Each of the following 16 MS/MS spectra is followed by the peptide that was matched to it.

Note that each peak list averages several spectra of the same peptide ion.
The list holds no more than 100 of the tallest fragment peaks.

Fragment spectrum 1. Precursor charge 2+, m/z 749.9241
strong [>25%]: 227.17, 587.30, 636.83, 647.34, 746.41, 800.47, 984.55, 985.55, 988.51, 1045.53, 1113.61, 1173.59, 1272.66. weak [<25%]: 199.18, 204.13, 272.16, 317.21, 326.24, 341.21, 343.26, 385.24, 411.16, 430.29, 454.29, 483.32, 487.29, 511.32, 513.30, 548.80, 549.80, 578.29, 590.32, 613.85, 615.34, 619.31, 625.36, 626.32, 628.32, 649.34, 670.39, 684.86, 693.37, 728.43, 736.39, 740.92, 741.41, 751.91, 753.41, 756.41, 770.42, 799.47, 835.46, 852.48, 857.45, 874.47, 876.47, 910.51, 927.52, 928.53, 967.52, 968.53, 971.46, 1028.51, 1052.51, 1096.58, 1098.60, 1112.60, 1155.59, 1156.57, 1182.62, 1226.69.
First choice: ILVQGNQVGC(cam)LLGK
Assignment confidence: 0.99
Explained intensity: 63% | Backbone bonds with an ion: 12 of 13
Annotation: y2 at 204.13; y3 at 317.21; y4 at 430.29; y5 at 590.32; y6 at 647.34; y7 at 746.41; y8 at 874.47; y9 at 988.51; y10 at 1045.53; y11 at 1173.59; y11++ at 587.30; y12 at 1272.66; y12++ at 636.83; y13++ at 693.37; b2 at 227.17; b3 at 326.24; b4 at 454.29; b5 at 511.32; b6 at 625.36; b7 at 753.41; b8 at 852.48; b11 at 1182.62; y8-NH3 at 857.45; y10-NH3 at 1028.51; y11-NH3 at 1156.57; y12-NH3++ at 628.32; y13-NH3++ at 684.86; b7-NH3 at 736.39; b8-NH3 at 835.46; b10-NH3 at 1052.51; a2 at 199.18; a5 at 483.32; p-H2O++ at 740.92; p-NH3++ at 741.41; int. LVQ at 341.21

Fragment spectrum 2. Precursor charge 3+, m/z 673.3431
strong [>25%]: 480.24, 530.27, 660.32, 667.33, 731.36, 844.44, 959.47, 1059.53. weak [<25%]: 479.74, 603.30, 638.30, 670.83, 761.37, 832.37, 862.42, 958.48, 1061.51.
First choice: KVSGSGSQLNTPTTPAETSR
Assignment confidence: 0.90
Explained intensity: 93% | Backbone bonds with an ion: 8 of 19
Annotation: y6 at 660.32; y7 at 761.37; y8 at 862.42; y9 at 959.47; y9++ at 480.24; b7 at 603.30; b8 at 731.36; b9 at 844.44; b10 at 958.48; b10++ at 479.74; b11 at 1059.53; b11++ at 530.27; b14-H2O++ at 670.83; p-H2O+++ at 667.33

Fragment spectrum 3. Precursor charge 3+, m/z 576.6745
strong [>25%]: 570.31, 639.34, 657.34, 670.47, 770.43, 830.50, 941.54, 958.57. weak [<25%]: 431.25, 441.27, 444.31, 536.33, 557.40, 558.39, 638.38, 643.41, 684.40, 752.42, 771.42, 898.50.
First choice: KQALESLQC(cam)LLAIIK
Assignment confidence: 0.99
Explained intensity: 90% | Backbone bonds with an ion: 8 of 14
Annotation: y4 at 444.31; y5 at 557.40; y6 at 670.47; y7 at 830.50; y8 at 958.57; y9++ at 536.33; b4 at 441.27; b5 at 570.31; b6 at 657.34; b7 at 770.43; b8 at 898.50; y8-NH3 at 941.54; b6-H2O at 639.34; b7-H2O at 752.42; b7 13C at 771.42

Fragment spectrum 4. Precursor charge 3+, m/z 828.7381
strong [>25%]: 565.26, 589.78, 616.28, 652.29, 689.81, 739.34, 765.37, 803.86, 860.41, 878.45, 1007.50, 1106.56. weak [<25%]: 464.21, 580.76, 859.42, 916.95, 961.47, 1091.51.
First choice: KFPGQTEATMSAEVELISTMGEK
Assignment confidence: 0.90
Explained intensity: 97% | Backbone bonds with an ion: 10 of 22
Annotation: y4 at 464.21; y5 at 565.26; y6 at 652.29; y7 at 765.37; y8 at 878.45; y9 at 1007.50; y10 at 1106.56; b8 at 859.42; b10 at 1091.51; b11++ at 589.78; b13++ at 689.81; b14++ at 739.34; b15++ at 803.86; b16++ at 860.41; b17++ at 916.95; b11-H2O++ at 580.76; b12-H2O++ at 616.28

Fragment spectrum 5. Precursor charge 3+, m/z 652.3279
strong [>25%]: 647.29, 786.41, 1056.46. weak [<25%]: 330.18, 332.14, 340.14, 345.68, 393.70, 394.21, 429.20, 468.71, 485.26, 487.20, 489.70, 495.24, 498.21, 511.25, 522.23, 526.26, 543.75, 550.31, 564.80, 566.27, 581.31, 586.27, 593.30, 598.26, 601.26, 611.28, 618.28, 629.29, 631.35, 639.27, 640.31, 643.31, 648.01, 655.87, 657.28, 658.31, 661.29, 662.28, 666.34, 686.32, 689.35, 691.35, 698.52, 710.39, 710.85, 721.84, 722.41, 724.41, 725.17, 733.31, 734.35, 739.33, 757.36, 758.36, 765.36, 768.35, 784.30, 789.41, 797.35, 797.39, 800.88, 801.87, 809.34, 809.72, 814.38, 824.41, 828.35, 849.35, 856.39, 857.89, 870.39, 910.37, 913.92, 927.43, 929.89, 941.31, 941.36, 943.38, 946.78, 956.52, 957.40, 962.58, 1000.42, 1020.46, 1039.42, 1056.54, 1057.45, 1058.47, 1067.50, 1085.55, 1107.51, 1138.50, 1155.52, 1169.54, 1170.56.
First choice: GWDQGIVGGEGIPPM(ox)LAGGK
Assignment confidence: 0.90
Explained intensity: 32% | Backbone bonds with an ion: 7 of 19
Annotation: y7 at 689.35; y8 at 786.41; y8++ at 393.70; y10 at 956.52; y11 at 1085.55; b4 at 487.20; b6 at 657.28; b9 at 870.39; b11 at 1056.46; b12 at 1169.54; y8-CH4SO at 722.41; y11-H2O at 1067.50; b6-H2O at 639.27; b7-NH3 at 739.33; b11-NH3 at 1039.42; a6 at 629.29; int. PPM(ox)LA at 526.26; b11 13C at 1057.45; b12 13C at 1170.56

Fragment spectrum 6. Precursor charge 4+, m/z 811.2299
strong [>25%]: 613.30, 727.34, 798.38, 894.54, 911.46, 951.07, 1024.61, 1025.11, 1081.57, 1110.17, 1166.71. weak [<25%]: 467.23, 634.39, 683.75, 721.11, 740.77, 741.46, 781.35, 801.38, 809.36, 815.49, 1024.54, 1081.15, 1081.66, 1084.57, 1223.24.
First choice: IASRSLLILVRFIFTGIFIGLLANFSFGR
Assignment confidence: 0.90
Explained intensity: 79% | Backbone bonds with an ion: 11 of 28
Annotation: y5 at 613.30; y6 at 727.34; y7 at 798.38; y8 at 911.46; y9 at 1024.54; y10 at 1081.57; b7 at 741.46; b14++ at 815.49; b16++ at 894.54; b17++ at 951.07; b17+++ at 634.39; b18++ at 1024.61; b19++ at 1081.15; b19+++ at 721.11; y7-NH3 at 781.35; b18++ 13C at 1025.11; b19++ 13C at 1081.66

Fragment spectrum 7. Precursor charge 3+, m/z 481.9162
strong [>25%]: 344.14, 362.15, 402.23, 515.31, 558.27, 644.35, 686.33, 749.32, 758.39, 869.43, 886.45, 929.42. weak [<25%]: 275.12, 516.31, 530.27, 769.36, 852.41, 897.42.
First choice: HHSPVQNELPASK
Assignment confidence: 0.99
Explained intensity: 89% | Backbone bonds with an ion: 7 of 12
Annotation: y4 at 402.23; y5 at 515.31; y6 at 644.35; y7 at 758.39; y8 at 886.45; b2 at 275.12; b3 at 362.15; b5 at 558.27; b6 at 686.33; b8 at 929.42; y8-NH3 at 869.43; b3-H2O at 344.14; a5 at 530.27; y5 13C at 516.31

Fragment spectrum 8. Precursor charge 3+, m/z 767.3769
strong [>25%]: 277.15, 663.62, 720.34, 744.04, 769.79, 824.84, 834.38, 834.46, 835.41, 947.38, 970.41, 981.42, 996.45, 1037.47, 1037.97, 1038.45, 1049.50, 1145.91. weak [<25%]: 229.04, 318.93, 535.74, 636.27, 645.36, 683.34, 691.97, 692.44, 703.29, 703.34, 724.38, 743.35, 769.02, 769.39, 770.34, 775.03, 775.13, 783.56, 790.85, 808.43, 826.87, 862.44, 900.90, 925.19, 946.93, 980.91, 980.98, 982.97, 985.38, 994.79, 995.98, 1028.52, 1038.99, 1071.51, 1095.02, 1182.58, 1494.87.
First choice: IILC(cam)SHHPC(cam)LSSSSSPAGVYK
Assignment confidence: 0.90
Explained intensity: 22% | Backbone bonds with an ion: 9 of 20
Annotation: y8 at 808.43; y12 at 1182.58; y14++ at 720.34; y17++ at 900.90; y18++ at 980.91; y19++ at 1037.47; b6 at 724.38; b12++ at 703.34; b19++ at 995.98; b15-H2O++ at 824.84; y18++ 13C at 981.42

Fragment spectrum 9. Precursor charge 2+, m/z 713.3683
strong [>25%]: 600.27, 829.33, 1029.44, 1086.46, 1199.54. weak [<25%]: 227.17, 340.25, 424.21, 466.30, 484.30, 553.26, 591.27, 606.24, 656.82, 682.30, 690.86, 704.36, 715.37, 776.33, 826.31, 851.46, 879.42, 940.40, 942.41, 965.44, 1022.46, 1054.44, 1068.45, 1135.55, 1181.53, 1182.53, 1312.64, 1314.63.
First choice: ILIGSIM(ox)EEYNK
Assignment confidence: 0.99
Explained intensity: 80% | Backbone bonds with an ion: 9 of 11
Annotation: y3 at 424.21; y4 at 553.26; y5 at 682.30; y6 at 829.33; y7 at 942.41; y8 at 1029.44; y9 at 1086.46; y10 at 1199.54; y10++ at 600.27; y11++ at 656.82; b2 at 227.17; b3 at 340.25; y8-CH4SO at 965.44; y9-CH4SO at 1022.46; y9-H2O at 1068.45; y10-CH4SO at 1135.55; y10-H2O at 1181.53; y10-H2O++ at 591.27; b5-H2O at 466.30; p-H2O++ at 704.36; y10-H2O 13C at 1182.53

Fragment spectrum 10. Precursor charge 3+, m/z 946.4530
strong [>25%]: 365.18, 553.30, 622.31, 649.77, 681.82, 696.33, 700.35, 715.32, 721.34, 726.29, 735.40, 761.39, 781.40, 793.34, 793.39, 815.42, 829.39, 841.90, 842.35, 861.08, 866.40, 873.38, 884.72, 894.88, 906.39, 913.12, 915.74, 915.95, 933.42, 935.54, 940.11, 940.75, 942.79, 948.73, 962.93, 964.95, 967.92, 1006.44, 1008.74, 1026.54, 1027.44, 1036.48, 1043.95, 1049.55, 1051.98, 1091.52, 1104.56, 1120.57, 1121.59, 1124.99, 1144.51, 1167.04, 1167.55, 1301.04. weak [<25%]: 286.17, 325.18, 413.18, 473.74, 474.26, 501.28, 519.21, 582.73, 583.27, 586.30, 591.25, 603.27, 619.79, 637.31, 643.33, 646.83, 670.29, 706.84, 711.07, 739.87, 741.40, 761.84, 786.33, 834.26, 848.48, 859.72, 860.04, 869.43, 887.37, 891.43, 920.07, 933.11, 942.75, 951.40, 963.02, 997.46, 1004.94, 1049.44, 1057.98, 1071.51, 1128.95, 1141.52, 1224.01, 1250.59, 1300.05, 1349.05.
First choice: INPIDFENSDGNLC(cam)QANSILSGISMK
Assignment confidence: 0.90
Explained intensity: 23% | Backbone bonds with an ion: 12 of 25
Annotation: y3 at 365.18; y6 at 622.31; y7 at 735.40; y8 at 848.48; y9 at 935.54; y10 at 1049.55; y11 at 1120.57; y14++ at 761.39; y19++ at 1004.94; b3 at 325.18; b5 at 553.30; b6 at 700.35; b7 at 829.39; y13-NH3++ at 696.33; p-NH3+++ at 940.75

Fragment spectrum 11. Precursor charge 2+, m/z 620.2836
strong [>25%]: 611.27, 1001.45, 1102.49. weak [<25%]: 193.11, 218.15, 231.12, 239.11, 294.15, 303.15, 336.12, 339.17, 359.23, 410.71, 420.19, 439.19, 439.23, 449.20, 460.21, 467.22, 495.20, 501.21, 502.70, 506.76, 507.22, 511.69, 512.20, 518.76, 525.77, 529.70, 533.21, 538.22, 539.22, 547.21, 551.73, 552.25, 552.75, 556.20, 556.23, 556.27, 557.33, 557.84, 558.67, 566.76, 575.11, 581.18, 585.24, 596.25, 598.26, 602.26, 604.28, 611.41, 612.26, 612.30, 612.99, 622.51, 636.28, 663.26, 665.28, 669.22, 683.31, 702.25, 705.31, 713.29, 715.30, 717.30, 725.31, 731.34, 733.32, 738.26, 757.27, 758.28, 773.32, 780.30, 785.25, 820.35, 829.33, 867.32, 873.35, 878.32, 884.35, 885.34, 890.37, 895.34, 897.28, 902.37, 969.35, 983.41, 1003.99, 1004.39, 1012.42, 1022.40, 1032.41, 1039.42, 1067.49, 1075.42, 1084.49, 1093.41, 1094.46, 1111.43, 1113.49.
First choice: HTVEHESSDAK
Assignment confidence: 0.99
Explained intensity: 52% | Backbone bonds with an ion: 9 of 10
Annotation: y2 at 218.15; y4 at 420.19; y5 at 507.22; y6 at 636.28; y7 at 773.32; y8 at 902.37; y9 at 1001.45; y9++ at 501.21; y10 at 1102.49; y10++ at 551.73; b2 at 239.11; b4 at 467.22; b5 at 604.28; b6 at 733.32; b7 at 820.35; b9 at 1022.40; b9++ at 511.69; b10 at 1093.41; b10++ at 547.21; y8-H2O at 884.35; y8-NH3 at 885.34; y9-H2O at 983.41; y10-H2O at 1084.49; b4-H2O at 449.20; b6-H2O at 715.30; b9-H2O at 1004.39; b9-H2O++ at 502.70; b10-H2O at 1075.42; b10-H2O++ at 538.22; a4 at 439.23; p-H2O++ at 611.27

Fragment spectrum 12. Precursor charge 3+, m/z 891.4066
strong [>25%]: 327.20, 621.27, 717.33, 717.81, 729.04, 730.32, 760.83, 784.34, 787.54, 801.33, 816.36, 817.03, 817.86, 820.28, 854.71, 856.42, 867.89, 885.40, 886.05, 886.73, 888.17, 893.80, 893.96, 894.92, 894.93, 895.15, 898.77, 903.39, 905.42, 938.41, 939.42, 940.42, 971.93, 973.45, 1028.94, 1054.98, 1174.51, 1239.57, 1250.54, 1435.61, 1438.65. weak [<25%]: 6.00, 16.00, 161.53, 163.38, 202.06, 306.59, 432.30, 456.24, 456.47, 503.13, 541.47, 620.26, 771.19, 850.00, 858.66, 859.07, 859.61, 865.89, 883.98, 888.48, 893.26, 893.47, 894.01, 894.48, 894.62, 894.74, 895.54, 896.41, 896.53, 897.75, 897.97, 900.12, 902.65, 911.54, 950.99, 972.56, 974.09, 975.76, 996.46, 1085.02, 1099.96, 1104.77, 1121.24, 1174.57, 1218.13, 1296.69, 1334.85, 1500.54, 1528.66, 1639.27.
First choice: INVEC(cam)NHATLSGHSC(cam)HHELETAR
Assignment confidence: 0.90
Explained intensity: 25% | Backbone bonds with an ion: 9 of 22
Annotation: y10++ at 620.26; y15++ at 867.89; y16++ at 903.39; y17++ at 971.93; y18++ at 1028.94; b3 at 327.20; b4 at 456.24; b6 at 730.32; b8 at 938.41; b11 at 1239.57; b13++ at 717.33; b14++ at 760.83; y16-NH3++ at 894.92; y19-H2O++ at 1099.96; p-H2O+++ at 885.40

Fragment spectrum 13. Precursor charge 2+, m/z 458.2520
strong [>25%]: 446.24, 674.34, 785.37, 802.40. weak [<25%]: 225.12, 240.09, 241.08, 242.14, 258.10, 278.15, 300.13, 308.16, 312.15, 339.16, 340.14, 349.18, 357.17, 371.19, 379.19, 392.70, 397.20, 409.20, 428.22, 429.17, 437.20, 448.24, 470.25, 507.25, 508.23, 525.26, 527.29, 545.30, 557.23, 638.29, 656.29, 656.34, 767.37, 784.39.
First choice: IQEVPAMK
Assignment confidence: 0.99
Explained intensity: 85% | Backbone bonds with an ion: 6 of 7
Annotation: y2 at 278.15; y3 at 349.18; y4 at 446.24; y5 at 545.30; y6 at 674.34; y7 at 802.40; b2 at 242.14; b3 at 371.19; b4 at 470.25; y4-H2O at 428.22; y6-H2O at 656.34; y7-H2O at 784.39; y7-NH3 at 785.37; y7-H2O++ at 392.70; b2-NH3 at 225.12; int. QE-H2O at 240.09; int. QE at 258.10; int. PAM at 300.13; int. QEV-H2O at 339.16; int. QEV at 357.17; int. EVPA at 397.20

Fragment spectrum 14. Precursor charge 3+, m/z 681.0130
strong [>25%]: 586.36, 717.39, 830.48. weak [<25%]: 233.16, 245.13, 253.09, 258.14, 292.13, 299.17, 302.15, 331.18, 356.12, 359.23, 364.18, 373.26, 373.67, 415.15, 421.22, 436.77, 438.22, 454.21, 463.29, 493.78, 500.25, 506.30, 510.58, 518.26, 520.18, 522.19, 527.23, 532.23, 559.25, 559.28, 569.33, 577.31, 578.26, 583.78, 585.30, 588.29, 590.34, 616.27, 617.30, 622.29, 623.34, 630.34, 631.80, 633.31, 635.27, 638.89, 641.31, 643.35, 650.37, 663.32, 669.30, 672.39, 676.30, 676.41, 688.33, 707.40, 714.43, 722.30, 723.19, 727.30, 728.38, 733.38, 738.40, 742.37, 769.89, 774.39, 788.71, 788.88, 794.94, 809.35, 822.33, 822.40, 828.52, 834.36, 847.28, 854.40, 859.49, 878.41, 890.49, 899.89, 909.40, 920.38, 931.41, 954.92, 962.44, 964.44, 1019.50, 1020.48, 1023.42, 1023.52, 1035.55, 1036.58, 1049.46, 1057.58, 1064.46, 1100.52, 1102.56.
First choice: LFDAGMVADSGFIMNVVVR
Assignment confidence: 0.90
Explained intensity: 26% | Backbone bonds with an ion: 8 of 18
Annotation: y3 at 373.26; y5 at 586.36; y6 at 717.39; y7 at 830.48; y18++ at 964.44; b6 at 635.27; b9 at 920.38; b11 at 1064.46; y5-NH3 at 569.33; y15-H2O++ at 788.88; a2 at 233.16; int. SGF at 292.13; int. MVA at 302.15

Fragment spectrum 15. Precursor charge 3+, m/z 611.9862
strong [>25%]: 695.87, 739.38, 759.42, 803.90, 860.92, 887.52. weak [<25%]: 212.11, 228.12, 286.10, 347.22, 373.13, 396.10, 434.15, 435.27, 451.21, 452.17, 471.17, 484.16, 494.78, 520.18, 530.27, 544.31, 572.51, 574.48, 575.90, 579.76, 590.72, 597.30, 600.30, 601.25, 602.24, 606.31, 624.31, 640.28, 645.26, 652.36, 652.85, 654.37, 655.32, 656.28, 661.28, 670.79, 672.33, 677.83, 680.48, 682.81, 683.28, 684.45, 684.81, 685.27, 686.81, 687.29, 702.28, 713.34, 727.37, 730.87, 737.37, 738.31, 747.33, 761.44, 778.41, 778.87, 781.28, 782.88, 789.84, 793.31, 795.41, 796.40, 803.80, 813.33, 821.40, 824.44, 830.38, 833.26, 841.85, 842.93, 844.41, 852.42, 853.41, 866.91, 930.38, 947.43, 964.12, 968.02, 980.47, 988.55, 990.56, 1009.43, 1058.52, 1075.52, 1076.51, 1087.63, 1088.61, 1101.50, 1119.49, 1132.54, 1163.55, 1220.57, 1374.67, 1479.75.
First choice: INESSESVTKPTDVLSK
Assignment confidence: 0.99
Explained intensity: 40% | Backbone bonds with an ion: 11 of 16
Annotation: y3 at 347.22; y7 at 759.42; y8 at 887.52; y9 at 988.55; y9++ at 494.78; y10 at 1087.63; y10++ at 544.31; y12++ at 652.36; y13++ at 695.87; y14++ at 739.38; y15++ at 803.90; y16++ at 860.92; b7 at 747.33; b9 at 947.43; b10 at 1075.52; b16++ at 844.41; y14-NH3++ at 730.87; y15-NH3++ at 795.41; y16-NH3++ at 852.42; b9-NH3 at 930.38; b10-NH3 at 1058.52; p-NH3+++ at 606.31; y12++ 13C at 652.85

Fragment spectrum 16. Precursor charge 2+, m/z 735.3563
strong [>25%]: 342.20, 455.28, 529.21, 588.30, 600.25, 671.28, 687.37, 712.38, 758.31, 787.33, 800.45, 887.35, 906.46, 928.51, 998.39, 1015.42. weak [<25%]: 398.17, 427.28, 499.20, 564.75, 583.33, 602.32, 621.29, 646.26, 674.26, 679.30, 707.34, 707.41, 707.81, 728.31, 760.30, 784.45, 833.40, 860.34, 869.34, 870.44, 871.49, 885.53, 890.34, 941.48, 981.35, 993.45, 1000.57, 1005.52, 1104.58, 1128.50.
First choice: IDLIQESAAMNQH
Assignment confidence: 0.99
Explained intensity: 63% | Backbone bonds with an ion: 9 of 12
Annotation: y3 at 398.17; y4 at 529.21; y5 at 600.25; y6 at 671.28; y7 at 758.31; y8 at 887.35; y9 at 1015.42; y10 at 1128.50; y10++ at 564.75; y11++ at 621.29; b3 at 342.20; b4 at 455.28; b5 at 583.33; b6 at 712.38; b8 at 870.44; b9 at 941.48; y8-H2O at 869.34; y9-NH3 at 998.39; y9-H2O++ at 499.20; a4 at 427.28

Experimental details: Sample origin: Zea mays. Fragmentation type: CID.